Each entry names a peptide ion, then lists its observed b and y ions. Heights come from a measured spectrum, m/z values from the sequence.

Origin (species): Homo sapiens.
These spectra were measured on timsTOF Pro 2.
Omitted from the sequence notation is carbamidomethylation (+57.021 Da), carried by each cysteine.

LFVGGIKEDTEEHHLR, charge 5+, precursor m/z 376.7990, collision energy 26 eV
281.664	805	y4²⁺
288.203	719	y2
346.185	525	y5²⁺
360.228	235	b3
425.262	886	y3
518.744	297	y8²⁺
562.321	999	y4
583.265	382	y9²⁺
647.313	593	y10²⁺
691.363	351	y5
820.406	416	y6
921.454	358	y7

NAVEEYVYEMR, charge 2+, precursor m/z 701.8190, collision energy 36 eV
285.156	454	b3
306.159	659	y2
414.198	999	b4
435.202	541	y3
543.241	564	b5
598.265	428	y4
697.334	942	y5
860.397	617	y6
989.440	651	y7
1118.482	318	y8
1217.551	356	y9

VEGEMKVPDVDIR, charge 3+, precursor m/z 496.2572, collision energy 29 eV
288.203	292	y2
403.230	380	y3
415.182	334	b4
502.298	304	y4
600.284	441	b11²⁺
617.325	551	y5
629.827	536	y11²⁺
674.318	619	b6
694.348	357	y12²⁺
714.378	999	y6
813.446	433	y7
941.541	334	y8
985.466	273	b9

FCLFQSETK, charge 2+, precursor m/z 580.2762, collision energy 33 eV
248.160	231	y2
308.106	191	b2
377.203	214	y3
421.190	360	b3
464.235	685	y4
568.259	125	b4
592.294	322	y5
696.317	157	b5
739.362	860	y6
783.349	154	b6
852.446	999	y7
912.392	216	b7
1012.477	235	y8
1013.440	184	b8

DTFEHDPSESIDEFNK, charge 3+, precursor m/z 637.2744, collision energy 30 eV
217.082	108	b2
261.156	75	y2
364.150	77	b3
373.143	133	b6²⁺
383.193	91	y6²⁺
408.224	95	y3
421.669	141	b7²⁺
426.709	121	y7²⁺
465.185	155	b8²⁺
491.230	216	y8²⁺
493.193	106	b4
529.707	75	b9²⁺
537.267	151	y4
573.223	179	b10²⁺
630.252	56	b5
652.294	999	y5
687.278	101	b12²⁺
709.315	88	y12²⁺
745.279	164	b6
765.378	219	y6
825.334	92	b14²⁺
842.332	80	b7
847.371	173	y14²⁺
852.410	222	y7
897.894	130	y15²⁺
929.364	64	b8
981.452	143	y8
1058.406	64	b9
1145.438	35	b10
1165.537	65	y10

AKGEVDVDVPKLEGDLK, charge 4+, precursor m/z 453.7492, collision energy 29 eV
260.197	656	y2
375.224	825	y3
386.203	620	b4
432.245	471	y4
450.263	999	y8²⁺
485.272	522	b5
557.311	569	y10²⁺
561.288	446	y5
600.299	553	b6
664.359	635	y12²⁺
674.372	768	y6
802.467	579	y7
814.394	435	b8
899.520	645	y8

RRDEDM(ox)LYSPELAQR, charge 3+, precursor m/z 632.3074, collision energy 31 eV
336.657	833	b5²⁺
410.174	794	b6²⁺
487.299	882	y4
548.248	872	b8²⁺
557.279	502	b4
591.764	999	b9²⁺
612.308	955	y10²⁺
616.341	570	y5
713.394	940	y6
800.426	634	y7
963.489	400	y8

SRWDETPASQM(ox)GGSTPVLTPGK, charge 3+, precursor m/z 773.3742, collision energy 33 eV
301.187	999	y3
337.648	223	b5²⁺
356.224	401	y7²⁺
388.172	141	b6²⁺
402.235	729	y4
406.747	157	y8²⁺
430.220	125	b3
436.698	260	b7²⁺
450.263	168	y9²⁺
472.217	361	b8²⁺
507.285	93	y11²⁺
515.319	478	y5
515.733	242	b9²⁺
545.247	181	b4
579.762	174	b10²⁺
580.803	358	y12²⁺
614.387	128	y6
644.832	278	y13²⁺
653.280	670	b11²⁺
674.289	103	b5
681.791	246	b12²⁺
688.348	248	y14²⁺
710.302	232	b13²⁺
711.440	840	y7
753.818	282	b14²⁺
772.393	590	y16²⁺
775.337	916	b6
804.341	216	b15²⁺
812.488	276	y8
822.917	134	y17²⁺
899.520	200	y9
902.402	159	b17²⁺
943.427	372	b8
944.951	132	y19²⁺
956.541	207	y10
958.944	192	b18²⁺
1009.468	568	b19²⁺
1013.563	514	y11
1030.459	129	b9
1037.991	170	y20²⁺
1086.505	155	b21²⁺
1158.517	180	b10
1160.598	105	y12
1288.657	62	y13
1305.553	59	b11
1362.574	83	b12
1375.689	87	y14
1419.596	131	b13
1607.675	64	b15

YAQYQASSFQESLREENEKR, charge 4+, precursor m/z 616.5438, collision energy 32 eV
235.108	394	b2
363.166	253	b3
432.257	309	y3
526.230	294	b4
546.299	330	y4
580.805	306	y9²⁺
645.326	365	y10²⁺
654.288	245	b5
709.355	999	y11²⁺
725.325	255	b6
782.889	292	y12²⁺
804.385	627	y6
826.405	280	y13²⁺
869.921	156	y14²⁺
905.440	416	y15²⁺
1051.001	282	y17²⁺

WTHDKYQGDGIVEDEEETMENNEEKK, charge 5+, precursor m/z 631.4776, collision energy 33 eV
288.134	408	b2
404.250	333	y3
445.714	393	y7²⁺
508.733	428	b8²⁺
511.235	321	y8²⁺
533.293	402	y4
540.220	155	b4
561.758	408	y9²⁺
594.757	815	b10²⁺
626.280	482	y10²⁺
647.336	301	y5
651.299	562	b11²⁺
690.801	999	y11²⁺
700.833	385	b12²⁺
761.379	488	y6
812.836	396	y13²⁺
831.378	132	b6
877.357	368	y14²⁺
890.421	184	y7
926.891	210	y15²⁺
959.437	238	b7
1021.462	175	y8
1122.510	253	y9
1131.485	293	b9
1188.507	327	b10
1251.552	442	y10
1301.591	264	b11